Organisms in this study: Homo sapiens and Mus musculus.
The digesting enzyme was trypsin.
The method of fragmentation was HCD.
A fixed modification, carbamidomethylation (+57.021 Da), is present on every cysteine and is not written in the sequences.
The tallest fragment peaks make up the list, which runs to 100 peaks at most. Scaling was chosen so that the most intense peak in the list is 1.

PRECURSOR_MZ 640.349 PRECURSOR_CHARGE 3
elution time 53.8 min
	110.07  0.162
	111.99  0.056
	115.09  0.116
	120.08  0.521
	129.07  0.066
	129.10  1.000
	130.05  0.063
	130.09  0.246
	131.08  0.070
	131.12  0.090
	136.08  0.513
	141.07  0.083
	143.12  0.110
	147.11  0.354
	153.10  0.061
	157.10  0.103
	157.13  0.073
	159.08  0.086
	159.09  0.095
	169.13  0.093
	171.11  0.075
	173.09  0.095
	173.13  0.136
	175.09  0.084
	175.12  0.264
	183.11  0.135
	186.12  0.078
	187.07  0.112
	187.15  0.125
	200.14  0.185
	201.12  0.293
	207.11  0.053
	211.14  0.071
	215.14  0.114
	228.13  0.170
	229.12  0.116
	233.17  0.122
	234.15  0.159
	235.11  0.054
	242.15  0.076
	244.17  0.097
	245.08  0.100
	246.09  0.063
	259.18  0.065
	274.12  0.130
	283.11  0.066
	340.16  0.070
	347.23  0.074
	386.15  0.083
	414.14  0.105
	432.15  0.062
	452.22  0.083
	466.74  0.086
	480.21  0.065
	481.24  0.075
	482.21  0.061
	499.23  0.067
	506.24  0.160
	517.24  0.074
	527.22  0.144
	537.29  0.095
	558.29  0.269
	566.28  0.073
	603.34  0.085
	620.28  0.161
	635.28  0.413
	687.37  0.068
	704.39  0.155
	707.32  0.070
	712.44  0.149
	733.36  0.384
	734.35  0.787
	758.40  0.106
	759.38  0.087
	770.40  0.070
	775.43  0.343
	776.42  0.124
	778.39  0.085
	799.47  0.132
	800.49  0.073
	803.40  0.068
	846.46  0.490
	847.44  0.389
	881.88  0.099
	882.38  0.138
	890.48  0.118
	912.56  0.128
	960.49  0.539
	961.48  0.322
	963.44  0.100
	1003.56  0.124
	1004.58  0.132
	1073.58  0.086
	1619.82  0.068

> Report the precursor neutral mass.
The neutral mass is 1918.025 Da, from (m/z − 1.00728) × 3.

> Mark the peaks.
147.11 is y1 +K | 234.15 is y2 +S | 347.23 is y3 +I | 603.34 is y6 +NAA | 704.39 is y7 +T | 775.43 is y8 +A | 620.28 is b5 | 733.36 is b6 +L | 846.46 is b7 +L | 960.49 is b8 +N | 1073.58 is b9 +L | 537.29 is b9^2 | 129.10 is y1-H2O | 130.09 is y1-NH3 | 201.12 is y4-NH3^2 | 687.37 is y7-NH3 | 758.40 is y8-NH3 | 778.39 is b15-NH3^2 | 136.08 is immonium Y

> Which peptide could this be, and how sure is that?
ARNDYLLNLAATNAAISK
Conf.: 99%
Competing matches: none in contention
Likely co-fragmented peptide: EGMNIVEAMER (2+), giving 175.12 is y1 | 187.07 is b2 | 432.15 is b4 | 506.24 is y4 | 635.28 is y5 | 734.35 is y6 | 961.48 is y8